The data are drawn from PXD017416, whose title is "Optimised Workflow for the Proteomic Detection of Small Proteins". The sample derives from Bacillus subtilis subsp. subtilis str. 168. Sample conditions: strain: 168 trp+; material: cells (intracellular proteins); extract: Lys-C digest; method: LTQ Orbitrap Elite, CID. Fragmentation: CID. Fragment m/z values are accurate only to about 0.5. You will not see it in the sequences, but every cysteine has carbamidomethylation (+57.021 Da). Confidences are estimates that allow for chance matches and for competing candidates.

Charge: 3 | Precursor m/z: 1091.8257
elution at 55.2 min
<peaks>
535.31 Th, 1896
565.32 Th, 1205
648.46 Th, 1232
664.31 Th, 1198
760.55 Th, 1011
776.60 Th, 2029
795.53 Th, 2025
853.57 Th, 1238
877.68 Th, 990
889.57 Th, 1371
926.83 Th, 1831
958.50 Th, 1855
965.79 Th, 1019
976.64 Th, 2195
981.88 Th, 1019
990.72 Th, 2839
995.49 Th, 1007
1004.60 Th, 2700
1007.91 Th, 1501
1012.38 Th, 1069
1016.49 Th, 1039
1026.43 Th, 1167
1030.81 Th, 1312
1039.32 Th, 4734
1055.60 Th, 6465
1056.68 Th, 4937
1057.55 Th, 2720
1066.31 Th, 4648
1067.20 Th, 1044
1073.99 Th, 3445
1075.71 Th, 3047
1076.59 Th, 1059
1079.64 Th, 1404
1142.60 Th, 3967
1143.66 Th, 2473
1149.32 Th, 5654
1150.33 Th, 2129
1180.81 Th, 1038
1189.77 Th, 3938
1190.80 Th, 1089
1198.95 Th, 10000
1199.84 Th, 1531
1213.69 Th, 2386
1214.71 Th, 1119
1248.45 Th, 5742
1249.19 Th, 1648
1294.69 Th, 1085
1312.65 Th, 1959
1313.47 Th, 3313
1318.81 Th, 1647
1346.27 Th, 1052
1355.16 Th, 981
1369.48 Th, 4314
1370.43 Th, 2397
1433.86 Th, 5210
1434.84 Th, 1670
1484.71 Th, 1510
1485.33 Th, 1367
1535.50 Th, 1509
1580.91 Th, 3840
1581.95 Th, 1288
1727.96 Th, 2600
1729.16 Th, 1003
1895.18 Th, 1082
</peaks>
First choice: GFTTELEVVEGMQ[Deamidated]FDRGYASPYMVTDSDK (about even)
Neutral mass: 3272.455 Da
Annotation:
<peaks>
535.31 Th, 1896 "unknown"
565.32 Th, 1205 "y5"
648.46 Th, 1232 "unknown"
664.31 Th, 1198 "y6"
760.55 Th, 1011 "b7-H2O"
776.60 Th, 2029 "b14-H2O 2+"
795.53 Th, 2025 "y7 or y14 2+"
853.57 Th, 1238 "unknown"
877.68 Th, 990 "b8"
889.57 Th, 1371 "unknown"
926.83 Th, 1831 "y16 2+"
958.50 Th, 1855 "y8"
965.79 Th, 1019 "unknown"
976.64 Th, 2195 "b9"
981.88 Th, 1019 "unknown"
990.72 Th, 2839 "unknown"
995.49 Th, 1007 "unknown"
1004.60 Th, 2700 "unknown"
1007.91 Th, 1501 "unknown"
1012.38 Th, 1069 "unknown"
1016.49 Th, 1039 "unknown"
1026.43 Th, 1167 "unknown"
1030.81 Th, 1312 "unknown"
1039.32 Th, 4734 "unknown"
1055.60 Th, 6465 "y9"
1056.68 Th, 4937 "unknown"
1057.55 Th, 2720 "unknown"
1066.31 Th, 4648 "b19 2+"
1067.20 Th, 1044 "unknown"
1073.99 Th, 3445 "unknown"
1075.71 Th, 3047 "unknown"
1076.59 Th, 1059 "unknown"
1079.64 Th, 1404 "unknown"
1142.60 Th, 3967 "y10"
1143.66 Th, 2473 "y10 M+1"
1149.32 Th, 5654 "y20 2+"
1150.33 Th, 2129 "unknown"
1180.81 Th, 1038 "unknown"
1189.77 Th, 3938 "unknown"
1190.80 Th, 1089 "unknown"
1198.95 Th, 10000 "y21 2+"
1199.84 Th, 1531 "unknown"
1213.69 Th, 2386 "y11"
1214.71 Th, 1119 "y11 M+1"
1248.45 Th, 5742 "y22 2+"
1249.19 Th, 1648 "unknown"
1294.69 Th, 1085 "unknown"
1312.65 Th, 1959 "unknown"
1313.47 Th, 3313 "y23 2+"
1318.81 Th, 1647 "unknown"
1346.27 Th, 1052 "b24-H2O 2+"
1355.16 Th, 981 "b24 2+"
1369.48 Th, 4314 "y24 2+"
1370.43 Th, 2397 "unknown"
1433.86 Th, 5210 "y13"
1434.84 Th, 1670 "y13 M+1"
1484.71 Th, 1510 "y26 2+"
1485.33 Th, 1367 "unknown"
1535.50 Th, 1509 "y27 2+"
1580.91 Th, 3840 "unknown"
1581.95 Th, 1288 "unknown"
1727.96 Th, 2600 "unknown"
1729.16 Th, 1003 "unknown"
1895.18 Th, 1082 "unknown"
</peaks>